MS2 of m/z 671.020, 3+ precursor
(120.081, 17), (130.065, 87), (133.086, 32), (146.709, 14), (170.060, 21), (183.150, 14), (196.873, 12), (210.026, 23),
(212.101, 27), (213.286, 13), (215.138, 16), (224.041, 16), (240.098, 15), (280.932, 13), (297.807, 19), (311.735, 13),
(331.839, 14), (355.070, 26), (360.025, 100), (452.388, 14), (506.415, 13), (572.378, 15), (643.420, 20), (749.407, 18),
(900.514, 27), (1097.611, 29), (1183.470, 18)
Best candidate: GTAYIEFETVEQAAAAIVK [60%]
Precursor neutral mass: 2010.038 Da
Peaks accounted for: 120.08 imm(F), 212.10 b3-H2O, 572.38 y6, 643.42 y7, 900.51 y9

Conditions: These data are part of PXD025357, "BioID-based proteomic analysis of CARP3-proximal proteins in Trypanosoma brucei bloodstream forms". Material from Trypanosoma brucei was analysed. Recorded for this sample: material: cells; time: bloodstream form. Enzymatic digestion was performed using trypsin. Which instrument? Q Exactive. Fragment m/z values are singly charged equivalents where a charge could be assigned, and as recorded otherwise.